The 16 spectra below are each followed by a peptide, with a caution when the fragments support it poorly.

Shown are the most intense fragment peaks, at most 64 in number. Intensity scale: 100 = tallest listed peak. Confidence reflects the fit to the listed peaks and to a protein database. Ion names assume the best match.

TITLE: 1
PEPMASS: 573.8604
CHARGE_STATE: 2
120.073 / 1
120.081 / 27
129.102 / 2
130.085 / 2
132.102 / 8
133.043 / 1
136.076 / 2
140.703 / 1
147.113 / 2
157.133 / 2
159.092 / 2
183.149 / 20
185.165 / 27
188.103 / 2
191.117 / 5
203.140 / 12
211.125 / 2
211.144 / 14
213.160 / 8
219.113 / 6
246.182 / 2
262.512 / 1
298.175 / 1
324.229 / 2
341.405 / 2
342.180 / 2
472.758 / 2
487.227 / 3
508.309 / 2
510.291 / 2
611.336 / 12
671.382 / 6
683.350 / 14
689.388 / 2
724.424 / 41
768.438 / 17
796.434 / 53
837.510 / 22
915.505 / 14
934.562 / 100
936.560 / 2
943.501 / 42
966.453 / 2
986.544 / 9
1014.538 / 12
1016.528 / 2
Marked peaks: 147.113: y1 +K, 246.182: y2 +V, 510.291: y4 +TY, 611.336: y5 +T, 724.424: y6 +L, 837.510: y7 +L, 934.562: y8 +P, 213.160: b2 +VL, 129.102: y1-H2O, 130.085: y1-NH3, 185.165: a2, 183.149: internal-LP-CO, 211.144: internal-LP, 324.229: internal-LPL, 689.388: internal-PLLTTY, 136.076: imm Y
Plausible peptides:
1. VLPLLTTYVK (near certain, 99%)
Monoisotopic mass: 1145.7060 Da
Matched intensity: 50%
Neutral mass: 1145.706 Da

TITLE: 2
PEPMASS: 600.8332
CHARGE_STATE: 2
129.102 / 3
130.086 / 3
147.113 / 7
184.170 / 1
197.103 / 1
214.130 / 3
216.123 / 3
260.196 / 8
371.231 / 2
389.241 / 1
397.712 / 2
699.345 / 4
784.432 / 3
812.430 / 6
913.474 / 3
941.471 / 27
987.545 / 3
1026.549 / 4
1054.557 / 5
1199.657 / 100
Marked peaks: 147.113: y1 +K, 260.196: y2 +L, 389.241: y3 +E, 987.545: y9, 214.130: b2 +GR, 699.345: b7, 812.430: b8 +I, 941.471: b9 +E, 1054.557: b10 +L, 129.102: y1-H2O, 130.086: y1-NH3, 371.231: y3-H2O, 197.103: b2-NH3, 397.712: b8-H2O^2+, 784.432: a8, 913.474: a9
Plausible peptides:
1. GRPTEASIELK (near certain, 99%)
Monoisotopic mass: 1199.6510 Da
Matched intensity: 43%
Neutral mass: 1199.652 Da

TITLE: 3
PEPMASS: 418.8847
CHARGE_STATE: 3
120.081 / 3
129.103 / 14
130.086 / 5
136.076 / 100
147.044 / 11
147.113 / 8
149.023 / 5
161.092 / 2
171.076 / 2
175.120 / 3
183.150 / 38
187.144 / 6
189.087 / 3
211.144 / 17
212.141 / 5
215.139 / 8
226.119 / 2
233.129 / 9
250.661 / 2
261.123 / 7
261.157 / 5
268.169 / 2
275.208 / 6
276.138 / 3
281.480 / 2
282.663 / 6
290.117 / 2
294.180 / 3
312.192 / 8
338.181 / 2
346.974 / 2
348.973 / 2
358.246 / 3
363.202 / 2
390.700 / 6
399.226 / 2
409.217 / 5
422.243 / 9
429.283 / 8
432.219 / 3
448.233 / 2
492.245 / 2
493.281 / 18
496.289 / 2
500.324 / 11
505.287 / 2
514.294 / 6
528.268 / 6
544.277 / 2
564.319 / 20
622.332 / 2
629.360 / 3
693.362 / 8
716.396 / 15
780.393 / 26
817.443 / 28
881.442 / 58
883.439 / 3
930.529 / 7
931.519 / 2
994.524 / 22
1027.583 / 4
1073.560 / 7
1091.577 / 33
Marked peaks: 147.113: y1 +K, 275.208: y2 +K, 422.243: y3 +M(+15.99), 493.281: y4 +A, 564.319: y5 +A, 282.663: y5^2+, 693.362: y6 +E, 780.393: y7 +S, 390.700: y7^2+, 881.442: y8 +T, 994.524: y9 +L, 1091.577: y10 +P, 261.123: b2 +YP, 129.103: y1-H2O, 130.086: y1-NH3, 358.246: y3-CH4SO, 429.283: y4-CH4SO, 500.324: y5-CH4SO, 250.661: y5-CH4SO^2+, 629.360: y6-CH4SO, 338.181: y6-H2O^2+, 716.396: y7-CH4SO, 817.443: y8-CH4SO, 432.219: y8-H2O^2+, 930.529: y9-CH4SO, 1027.583: y10-CH4SO, 1073.560: y10-H2O, 544.277: b5-H2O, 233.129: a2, 161.092: internal-TS-CO, 171.076: internal-TS-H2O, 183.150: internal-PL-CO, 187.144: internal-LT-CO, 189.087: internal-TS, 211.144: internal-PL, 215.139: internal-LT, 276.138: internal-M(+15.99)K, 290.117: internal-AAM(+15.99), 294.180: internal-PLT-H2O, 312.192: internal-PLT, 399.226: internal-PLTS, 528.268: internal-PLTSE, 136.076: imm Y
Plausible peptides:
1. YPLTSEAAM(+15.99)KK (near certain, 99%)
Monoisotopic mass: 1253.6326 Da
Matched intensity: 89%
Neutral mass: 1253.632 Da

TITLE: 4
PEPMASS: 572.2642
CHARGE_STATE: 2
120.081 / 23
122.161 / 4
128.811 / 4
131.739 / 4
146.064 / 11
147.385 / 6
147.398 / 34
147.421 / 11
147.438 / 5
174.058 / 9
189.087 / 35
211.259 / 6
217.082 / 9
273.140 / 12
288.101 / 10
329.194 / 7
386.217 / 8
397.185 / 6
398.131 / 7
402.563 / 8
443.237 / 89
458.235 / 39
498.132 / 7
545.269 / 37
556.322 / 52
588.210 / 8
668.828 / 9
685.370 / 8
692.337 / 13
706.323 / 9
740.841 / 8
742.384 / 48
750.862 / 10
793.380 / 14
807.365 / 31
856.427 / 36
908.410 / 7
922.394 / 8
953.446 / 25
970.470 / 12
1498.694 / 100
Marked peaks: 329.194: y3 +GPR, 386.217: y4 +G, 443.237: y5 +G, 556.322: y6 +I, 685.370: y7 +E, 742.384: y8 +G, 856.427: y9 +N, 970.470: y10 +N, 174.058: b1 +(+42.01)-M, 288.101: b2 +N, 588.210: b5 +NGE, 953.446: y10-NH3, 146.064: a1
Plausible peptides:
1. (+42.01)-MNNGEIGGGPR (near certain, 99%)
Monoisotopic mass: 1142.5139 Da
Matched intensity: 41%
Neutral mass: 1142.514 Da

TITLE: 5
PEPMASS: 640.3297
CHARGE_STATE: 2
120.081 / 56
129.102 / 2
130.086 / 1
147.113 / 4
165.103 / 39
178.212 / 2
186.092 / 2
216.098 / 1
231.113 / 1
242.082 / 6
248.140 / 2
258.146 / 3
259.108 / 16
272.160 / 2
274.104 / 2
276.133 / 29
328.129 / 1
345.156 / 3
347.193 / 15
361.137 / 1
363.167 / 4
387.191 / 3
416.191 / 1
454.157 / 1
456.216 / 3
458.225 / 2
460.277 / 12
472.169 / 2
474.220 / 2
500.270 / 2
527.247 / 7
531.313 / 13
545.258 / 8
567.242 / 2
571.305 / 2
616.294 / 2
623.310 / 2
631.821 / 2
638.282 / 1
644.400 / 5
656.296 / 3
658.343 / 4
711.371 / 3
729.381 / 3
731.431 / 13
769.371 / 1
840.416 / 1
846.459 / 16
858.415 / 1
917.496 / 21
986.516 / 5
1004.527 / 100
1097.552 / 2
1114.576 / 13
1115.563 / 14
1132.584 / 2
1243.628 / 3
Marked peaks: 147.113: y1 +K, 347.193: y3 +AE, 460.277: y4 +L, 531.313: y5 +A, 644.400: y6 +L, 731.431: y7 +S, 846.459: y8 +D, 917.496: y9 +A, 1004.527: y10 +S, 1132.584: y11 +Q, 276.133: b2 +FQ, 363.167: b3 +S, 129.102: y1-H2O, 130.086: y1-NH3, 258.146: y2-H2O, 986.516: y10-H2O, 1114.576: y11-H2O, 1115.563: y11-NH3, 259.108: b2-NH3, 345.156: b3-H2O, 416.191: b4-H2O, 248.140: a2, 631.821: p-NH3^2+, 216.098: internal-QS, 272.160: internal-SLA, 274.104: internal-SAD, 361.137: internal-SADS, 387.191: internal-ADSL, 120.081: imm F
Plausible peptides:
1. FQSADSLALAEK (near certain, 99%)
Monoisotopic mass: 1278.6456 Da
Matched intensity: 77%
Neutral mass: 1278.645 Da

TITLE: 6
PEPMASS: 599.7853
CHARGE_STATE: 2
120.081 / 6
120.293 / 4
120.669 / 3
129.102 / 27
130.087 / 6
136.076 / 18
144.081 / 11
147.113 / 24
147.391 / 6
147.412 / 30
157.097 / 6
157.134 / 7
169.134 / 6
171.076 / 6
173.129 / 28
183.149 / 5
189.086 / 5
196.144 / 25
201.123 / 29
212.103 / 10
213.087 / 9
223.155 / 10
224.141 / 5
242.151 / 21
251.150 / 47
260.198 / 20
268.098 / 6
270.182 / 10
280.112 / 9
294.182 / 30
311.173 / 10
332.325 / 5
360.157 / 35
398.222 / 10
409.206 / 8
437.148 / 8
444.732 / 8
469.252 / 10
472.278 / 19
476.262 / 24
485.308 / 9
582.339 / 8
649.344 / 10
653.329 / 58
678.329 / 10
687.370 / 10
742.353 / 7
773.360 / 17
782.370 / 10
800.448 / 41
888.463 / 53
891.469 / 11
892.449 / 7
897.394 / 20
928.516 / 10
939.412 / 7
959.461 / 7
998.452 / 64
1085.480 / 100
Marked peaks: 147.113: y1 +K, 294.182: y2 +F, 409.206: y3 +D, 653.329: y5 +PF, 782.370: y6 +E, 897.394: y7 +D, 998.452: y8 +T, 1085.480: y9 +S, 201.123: b2 +IS, 129.102: y1-H2O, 130.087: y1-NH3, 173.129: a2, 360.157: internal-PFD, 120.081: imm F
Plausible peptides:
1. ISTDEPFDFK (near certain, 99%)
Monoisotopic mass: 1197.5554 Da
Matched intensity: 44%
Neutral mass: 1197.556 Da

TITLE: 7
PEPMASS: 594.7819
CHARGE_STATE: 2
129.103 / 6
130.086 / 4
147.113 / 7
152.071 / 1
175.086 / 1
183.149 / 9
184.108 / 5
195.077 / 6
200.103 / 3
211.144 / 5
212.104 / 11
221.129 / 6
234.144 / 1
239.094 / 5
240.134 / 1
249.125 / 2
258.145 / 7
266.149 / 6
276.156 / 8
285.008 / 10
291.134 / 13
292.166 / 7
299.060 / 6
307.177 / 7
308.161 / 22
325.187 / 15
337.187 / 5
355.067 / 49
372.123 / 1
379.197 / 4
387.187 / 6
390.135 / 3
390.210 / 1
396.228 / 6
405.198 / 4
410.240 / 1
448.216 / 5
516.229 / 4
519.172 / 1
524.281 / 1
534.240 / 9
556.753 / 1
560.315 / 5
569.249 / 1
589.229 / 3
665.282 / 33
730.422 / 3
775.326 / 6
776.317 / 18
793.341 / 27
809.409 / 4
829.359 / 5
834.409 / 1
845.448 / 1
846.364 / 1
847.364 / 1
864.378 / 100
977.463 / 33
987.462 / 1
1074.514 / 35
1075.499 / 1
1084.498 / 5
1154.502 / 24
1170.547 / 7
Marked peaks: 147.113: y1 +K, 276.156: y2 +E, 405.198: y3 +E, 534.240: y4 +E, 665.282: y5 +M, 793.341: y6 +Q, 864.378: y7 +A, 977.463: y8 +L, 1074.514: y9 +P, 212.104: b2 +NP, 325.187: b3 +L, 396.228: b4 +A, 524.281: b5 +Q, 129.103: y1-H2O, 130.086: y1-NH3, 258.145: y2-H2O, 387.187: y3-H2O, 516.229: y4-H2O, 775.326: y6-H2O, 776.317: y6-NH3, 846.364: y7-H2O, 195.077: b2-NH3, 307.177: b3-H2O, 308.161: b3-NH3, 379.197: b4-NH3, 184.108: a2, 183.149: internal-PL-CO, 200.103: internal-AQ, 211.144: internal-PL, 372.123: internal-MEE-H2O, 390.135: internal-MEE, 410.240: internal-PLAQ, 519.172: internal-MEEE, 847.364: y7-H2O M+1
Plausible peptides:
1. NPLAQMEEEK (near certain, 99%)
Monoisotopic mass: 1187.5492 Da
Matched intensity: 69%
Neutral mass: 1187.549 Da

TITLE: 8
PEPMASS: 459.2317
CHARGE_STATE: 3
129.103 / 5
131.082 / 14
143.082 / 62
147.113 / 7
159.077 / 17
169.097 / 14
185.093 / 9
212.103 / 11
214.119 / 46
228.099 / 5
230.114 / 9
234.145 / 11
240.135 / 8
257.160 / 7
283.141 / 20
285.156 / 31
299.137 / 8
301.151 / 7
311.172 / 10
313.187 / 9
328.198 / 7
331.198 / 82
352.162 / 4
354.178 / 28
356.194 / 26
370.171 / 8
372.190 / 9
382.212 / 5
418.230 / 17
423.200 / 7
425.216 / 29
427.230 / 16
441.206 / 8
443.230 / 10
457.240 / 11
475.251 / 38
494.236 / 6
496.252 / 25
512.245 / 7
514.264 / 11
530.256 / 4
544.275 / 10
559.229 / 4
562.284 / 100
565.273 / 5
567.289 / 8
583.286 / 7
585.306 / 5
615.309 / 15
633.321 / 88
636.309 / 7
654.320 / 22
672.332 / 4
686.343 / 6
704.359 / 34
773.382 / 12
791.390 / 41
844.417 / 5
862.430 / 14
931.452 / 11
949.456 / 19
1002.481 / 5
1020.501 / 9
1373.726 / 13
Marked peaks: 147.113: y1 +K, 234.145: y2 +S, 331.198: y3 +P, 418.230: y4 +S, 475.251: y5 +G, 562.284: y6 +S, 633.321: y7 +A, 704.359: y8 +A, 791.390: y9 +S, 862.430: y10 +A, 949.456: y11 +S, 1020.501: y12 +A, 143.082: b2 +AA, 214.119: b3 +A, 285.156: b4 +A, 356.194: b5 +A, 427.230: b6 +A, 514.264: b7 +S, 672.332: b9 +AS, 129.103: y1-H2O, 313.187: y3-H2O, 457.240: y5-H2O, 544.275: y6-H2O, 615.309: y7-H2O, 686.343: y8-H2O, 773.382: y9-H2O, 844.417: y10-H2O, 423.200: y10-NH3^2+, 931.452: y11-H2O, 1002.481: y12-H2O, 496.252: b7-H2O, 567.289: b8-H2O, 654.320: b9-H2O, 257.160: a4, 328.198: a5, 131.082: internal-AS-CO, 159.077: internal-AS, 185.093: internal-SP, 212.103: internal-AAS-H2O, 230.114: internal-AAS, 301.151: internal-AAAS
Plausible peptides:
1. AAAAAASASAASGSPSK (near certain, 99%)
Monoisotopic mass: 1374.6739 Da
Matched intensity: 80%
Neutral mass: 1374.673 Da

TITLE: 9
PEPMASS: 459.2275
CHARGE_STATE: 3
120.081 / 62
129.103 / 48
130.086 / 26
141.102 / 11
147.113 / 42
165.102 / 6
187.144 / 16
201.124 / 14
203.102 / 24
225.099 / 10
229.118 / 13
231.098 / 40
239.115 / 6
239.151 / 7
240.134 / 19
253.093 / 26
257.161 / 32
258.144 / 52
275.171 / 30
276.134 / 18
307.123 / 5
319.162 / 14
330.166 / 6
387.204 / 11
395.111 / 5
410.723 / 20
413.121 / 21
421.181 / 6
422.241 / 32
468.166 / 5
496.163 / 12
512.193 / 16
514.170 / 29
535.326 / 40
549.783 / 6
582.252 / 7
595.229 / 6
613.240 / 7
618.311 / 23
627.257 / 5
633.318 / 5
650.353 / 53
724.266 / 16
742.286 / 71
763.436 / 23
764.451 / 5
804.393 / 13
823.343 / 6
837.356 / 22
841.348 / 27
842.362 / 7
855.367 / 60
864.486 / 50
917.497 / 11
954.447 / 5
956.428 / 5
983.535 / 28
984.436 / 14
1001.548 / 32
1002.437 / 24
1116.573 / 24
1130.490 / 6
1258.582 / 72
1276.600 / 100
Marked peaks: 147.113: y1 +K, 275.171: y2 +Q, 422.241: y3 +F, 535.326: y4 +L, 650.353: y5 +D, 763.436: y6 +I, 864.486: y7 +T, 1001.548: y8 +H, 1116.573: y9 +D, 1276.600: y10 +C(+57.02), 512.193: b4, 613.240: b5 +T, 307.123: b5^2+, 841.348: b7 +ID, 421.181: b7^2+, 954.447: b8 +L, 129.103: y1-H2O, 130.086: y1-NH3, 257.161: y2-H2O, 258.144: y2-NH3, 633.318: y5-NH3, 983.535: y8-H2O, 549.783: y9-H2O^2+, 1258.582: y10-H2O, 595.229: b5-H2O, 823.343: b7-H2O, 201.124: internal-ID-CO, 225.099: internal-DH-CO, 229.118: internal-ID, 239.115: internal-HT, 253.093: internal-DH, 276.134: internal-FQ, 330.166: internal-TID, 413.121: internal-C(+57.02)DH, 514.170: internal-C(+57.02)DHT, 120.081: imm F
Plausible peptides:
1. VC(+57.02)DHTIDLFQK (near certain, 99%)
Monoisotopic mass: 1374.6602 Da
Matched intensity: 67%
Neutral mass: 1374.661 Da

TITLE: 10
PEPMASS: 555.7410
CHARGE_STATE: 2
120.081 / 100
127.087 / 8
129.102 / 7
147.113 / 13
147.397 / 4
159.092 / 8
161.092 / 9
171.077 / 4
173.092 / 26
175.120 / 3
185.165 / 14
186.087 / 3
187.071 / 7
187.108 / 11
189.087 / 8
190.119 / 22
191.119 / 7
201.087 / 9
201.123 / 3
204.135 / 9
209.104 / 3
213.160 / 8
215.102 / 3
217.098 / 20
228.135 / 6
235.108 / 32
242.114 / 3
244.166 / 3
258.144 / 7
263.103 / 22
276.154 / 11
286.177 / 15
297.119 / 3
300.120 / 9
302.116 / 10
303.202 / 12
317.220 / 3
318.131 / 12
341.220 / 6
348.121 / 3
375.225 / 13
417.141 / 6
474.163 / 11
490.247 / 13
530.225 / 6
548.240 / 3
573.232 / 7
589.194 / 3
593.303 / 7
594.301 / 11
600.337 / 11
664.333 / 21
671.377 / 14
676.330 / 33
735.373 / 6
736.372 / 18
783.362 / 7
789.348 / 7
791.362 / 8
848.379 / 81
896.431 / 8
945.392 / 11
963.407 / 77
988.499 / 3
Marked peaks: 147.113: y1 +K, 276.154: y2 +E, 375.225: y3 +V, 490.247: y4 +D, 676.330: y5 +W, 791.362: y6 +D, 848.379: y7 +G, 963.407: y8 +D, 263.103: b2 +FD, 129.102: y1-H2O, 258.144: y2-H2O, 945.392: y8-H2O, 302.116: b3-H2O, 417.141: b4-H2O, 235.108: a2, 187.108: internal-DV-CO, 215.102: internal-DV, 474.163: internal-DGDW, 530.225: internal-WDVE, 120.081: imm F, 159.092: imm W
Plausible peptides:
1. FDGDWDVEK (near certain, 99%)
Monoisotopic mass: 1109.4666 Da
Matched intensity: 57%
Neutral mass: 1109.467 Da

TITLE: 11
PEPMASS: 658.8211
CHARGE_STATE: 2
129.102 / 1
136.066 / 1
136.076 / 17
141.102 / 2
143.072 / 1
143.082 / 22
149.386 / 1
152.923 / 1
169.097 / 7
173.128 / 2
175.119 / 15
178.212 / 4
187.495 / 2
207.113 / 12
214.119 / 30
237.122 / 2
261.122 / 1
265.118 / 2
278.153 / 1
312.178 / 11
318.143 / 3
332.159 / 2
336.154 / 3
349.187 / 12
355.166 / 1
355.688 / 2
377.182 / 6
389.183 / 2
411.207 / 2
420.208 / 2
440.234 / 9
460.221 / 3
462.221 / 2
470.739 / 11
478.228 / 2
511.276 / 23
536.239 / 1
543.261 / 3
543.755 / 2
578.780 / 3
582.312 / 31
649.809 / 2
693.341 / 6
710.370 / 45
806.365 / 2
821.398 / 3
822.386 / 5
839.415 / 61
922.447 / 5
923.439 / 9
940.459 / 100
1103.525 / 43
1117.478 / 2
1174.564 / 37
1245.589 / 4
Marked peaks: 175.119: y1 +R, 312.178: y2 +H, 440.234: y3 +Q, 511.276: y4 +A, 582.312: y5 +A, 710.370: y6 +Q, 355.688: y6^2+, 839.415: y7 +E, 420.208: y7^2+, 940.459: y8 +T, 470.739: y8^2+, 1103.525: y9 +Y, 1174.564: y10 +A, 1245.589: y11 +A, 143.082: b2 +AA, 214.119: b3 +A, 377.182: b4 +Y, 478.228: b5 +T, 806.365: b8 +EQA, 693.341: y6-NH3, 821.398: y7-H2O, 822.386: y7-NH3, 411.207: y7-H2O^2+, 922.447: y8-H2O, 923.439: y8-NH3, 462.221: y8-NH3^2+, 543.261: y9-H2O^2+, 543.755: y9-NH3^2+, 578.780: y10-H2O^2+, 460.221: b5-H2O, 349.187: a4, 649.809: p-H2O^2+, 237.122: internal-YT-CO, 265.118: internal-YT, 318.143: internal-AYT-H2O, 336.154: internal-AYT, 136.076: imm Y
Plausible peptides:
1. AAAYTEQAAQHR (near certain, 99%)
Monoisotopic mass: 1315.6269 Da
Matched intensity: 92%
Neutral mass: 1315.628 Da

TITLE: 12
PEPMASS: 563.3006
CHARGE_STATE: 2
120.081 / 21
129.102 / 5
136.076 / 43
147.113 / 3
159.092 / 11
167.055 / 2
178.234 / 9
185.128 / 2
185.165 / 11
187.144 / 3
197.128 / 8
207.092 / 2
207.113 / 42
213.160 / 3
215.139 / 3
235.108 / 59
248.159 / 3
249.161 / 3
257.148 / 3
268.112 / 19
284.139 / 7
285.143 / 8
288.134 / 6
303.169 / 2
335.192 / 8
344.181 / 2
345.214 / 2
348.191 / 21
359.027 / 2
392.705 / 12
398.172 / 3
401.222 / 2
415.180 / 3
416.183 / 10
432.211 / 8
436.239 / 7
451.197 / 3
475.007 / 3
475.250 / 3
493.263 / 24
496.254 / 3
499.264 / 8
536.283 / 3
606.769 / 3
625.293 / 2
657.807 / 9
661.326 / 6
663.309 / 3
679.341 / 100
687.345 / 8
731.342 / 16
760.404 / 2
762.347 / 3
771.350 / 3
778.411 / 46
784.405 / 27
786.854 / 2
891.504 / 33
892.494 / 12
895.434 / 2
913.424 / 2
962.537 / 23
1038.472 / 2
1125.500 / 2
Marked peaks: 147.113: y1 +K, 248.159: y2 +T, 335.192: y3 +S, 436.239: y4 +T, 493.263: y5 +G, 679.341: y6 +W, 778.411: y7 +V, 891.504: y8 +L, 962.537: y9 +A, 235.108: b2 +YA, 348.191: b3 +L, 129.102: y1-H2O, 475.250: y5-H2O, 661.326: y6-H2O, 760.404: y7-H2O, 207.113: a2, 185.128: internal-AL, 185.165: internal-LV-CO, 213.160: internal-LV, 136.076: imm Y, 159.092: imm W
Plausible peptides:
1. YALVWGTSTK (near certain, 99%)
Monoisotopic mass: 1124.5866 Da
Matched intensity: 64%
Neutral mass: 1124.587 Da

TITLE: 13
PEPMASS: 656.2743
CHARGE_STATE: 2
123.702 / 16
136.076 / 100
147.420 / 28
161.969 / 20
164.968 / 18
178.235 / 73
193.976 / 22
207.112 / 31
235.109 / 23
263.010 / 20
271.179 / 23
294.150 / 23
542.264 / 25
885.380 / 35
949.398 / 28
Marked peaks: 294.150: y2 +M(+15.99)K, 542.264: y4 +TF, 949.398: y7 +EMM(+15.99), 235.109: b2 +YA, 885.380: y7-CH4SO, 207.112: a2, 136.076: imm Y
Plausible peptides:
1. YAQEMM(+15.99)TFM(+15.99)K (toss-up, 45%)
2. YAQEM(+15.99)MTFM(+15.99)K (toss-up, 40%)
Neutral mass: 1310.534 Da

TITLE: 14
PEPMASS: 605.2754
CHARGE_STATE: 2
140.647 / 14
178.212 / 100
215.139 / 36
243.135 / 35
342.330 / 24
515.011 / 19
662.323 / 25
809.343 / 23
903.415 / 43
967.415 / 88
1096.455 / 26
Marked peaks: 662.323: y6, 809.343: y7 +M(+15.99), 967.415: y9 +SA, 1096.455: y10 +E, 243.135: b2 +IE, 903.415: y9-CH4SO, 215.139: a2
Plausible peptides:
1. IESAM(+15.99)DDSAVR (very likely, 90%)
Monoisotopic mass: 1208.5343 Da
Matched intensity: 64%
Neutral mass: 1208.536 Da

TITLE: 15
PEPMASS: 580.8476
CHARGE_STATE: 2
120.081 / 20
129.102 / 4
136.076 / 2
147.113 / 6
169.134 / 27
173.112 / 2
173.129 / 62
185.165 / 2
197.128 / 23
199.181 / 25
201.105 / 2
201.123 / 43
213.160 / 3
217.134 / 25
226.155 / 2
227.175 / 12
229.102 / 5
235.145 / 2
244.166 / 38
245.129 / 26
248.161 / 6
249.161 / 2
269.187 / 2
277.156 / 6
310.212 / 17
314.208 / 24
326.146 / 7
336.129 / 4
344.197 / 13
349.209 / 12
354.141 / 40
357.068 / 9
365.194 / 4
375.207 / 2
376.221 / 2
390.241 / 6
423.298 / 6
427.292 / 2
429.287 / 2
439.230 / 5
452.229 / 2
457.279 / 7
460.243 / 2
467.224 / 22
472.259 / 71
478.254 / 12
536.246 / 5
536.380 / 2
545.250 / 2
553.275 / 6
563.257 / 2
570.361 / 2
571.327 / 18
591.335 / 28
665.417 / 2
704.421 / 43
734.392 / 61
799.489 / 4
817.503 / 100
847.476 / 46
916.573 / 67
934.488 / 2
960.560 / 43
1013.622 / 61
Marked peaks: 147.113: y1 +K, 248.161: y2 +T, 349.209: y3 +T, 478.254: y4 +E, 591.335: y5 +L, 704.421: y6 +I, 817.503: y7 +L, 916.573: y8 +V, 1013.622: y9 +P, 245.129: b2 +FP, 344.197: b3 +V, 457.279: b4 +L, 570.361: b5 +I, 129.102: y1-H2O, 460.243: y4-H2O, 799.489: y7-H2O, 217.134: a2, 429.287: a4, 310.212: internal-PVL, 423.298: internal-PVLI, 536.380: internal-PVLIL, 120.081: imm F
Plausible peptides:
1. FPVLILETTK (near certain, 99%)
Monoisotopic mass: 1159.6853 Da
Matched intensity: 42%
Neutral mass: 1159.681 Da

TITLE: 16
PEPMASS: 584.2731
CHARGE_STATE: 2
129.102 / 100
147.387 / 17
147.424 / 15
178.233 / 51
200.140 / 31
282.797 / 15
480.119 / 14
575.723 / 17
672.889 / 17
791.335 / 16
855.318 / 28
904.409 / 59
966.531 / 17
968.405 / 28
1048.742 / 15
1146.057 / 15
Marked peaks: 855.318: y7, 968.405: y8 +I, 200.140: b2 +AK, 129.102: y1-H2O, 904.409: y8-CH4SO
Plausible peptides:
1. AKIEEDMGM(+15.99)K (long shot, 35%)
2. AKIEEDM(+15.99)GMK (long shot, 25%)
Neutral mass: 1166.532 Da

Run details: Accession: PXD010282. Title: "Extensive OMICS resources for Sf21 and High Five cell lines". Organisms in this study: Spodoptera frugiperda and Trichoplusia ni. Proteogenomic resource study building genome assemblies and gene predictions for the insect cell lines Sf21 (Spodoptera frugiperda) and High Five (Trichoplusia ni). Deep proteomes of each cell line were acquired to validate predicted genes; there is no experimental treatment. Proteins were proteolysed with trypsin. Fragments with a clear isotope pattern were recalculated as singly charged ions.